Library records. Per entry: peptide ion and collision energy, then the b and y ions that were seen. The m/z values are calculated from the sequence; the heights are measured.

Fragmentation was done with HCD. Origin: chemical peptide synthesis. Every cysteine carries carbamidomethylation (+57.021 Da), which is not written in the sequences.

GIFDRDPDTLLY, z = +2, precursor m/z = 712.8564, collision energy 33
171.113 : 8 <b2>
182.081 : 34 <y1>
295.165 : 34 <y2>
433.208 : 4 <b4>
509.235 : 17 <b9 2+>
565.777 : 7 <b10 2+>
589.309 : 4 <b5>
704.336 : 16 <b6>
916.416 : 27 <b8>
1017.464 : 74 <b9>
1130.548 : 100 <b10>
1243.632 : 10 <b11>

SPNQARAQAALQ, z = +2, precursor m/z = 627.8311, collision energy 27
147.076 : 100 <y1>
185.092 : 6 <b2>
260.160 : 64 <y2>
299.135 : 2 <b3>
331.198 : 7 <y3>
402.235 : 7 <y4>
462.736 : 36 <b9 2+>
498.254 : 93 <b10 2+>
530.293 : 2 <y5>
535.789 : 1 <y10 2+>
554.797 : 32 <b11 2+>
584.315 : 9 <y11 2+>
601.330 : 2 <y6>
654.332 : 6 <b6>
725.369 : 5 <b7>
757.432 : 8 <y7>
828.469 : 13 <y8>
853.427 : 16 <b8>
924.465 : 24 <b9>
956.527 : 7 <y9>
995.502 : 73 <b10>
1070.570 : 8 <y10>
1108.586 : 67 <b11>

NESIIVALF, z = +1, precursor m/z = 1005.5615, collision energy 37
166.086 : 4 <y1>
244.093 : 100 <b2>
279.170 : 6 <y2>
331.125 : 50 <b3>
444.209 : 17 <b4>
557.293 : 7 <b5>

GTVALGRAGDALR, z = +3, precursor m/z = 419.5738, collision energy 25
159.076 : 6 <b2>
175.119 : 3 <y1>
258.145 : 3 <b3>
329.182 : 2 <b4>
359.240 : 6 <y3>
408.228 : 24 <y8 2+>
464.770 : 44 <y9 2+>
500.288 : 100 <y10 2+>
549.823 : 50 <y11 2+>
602.326 : 1 <y6>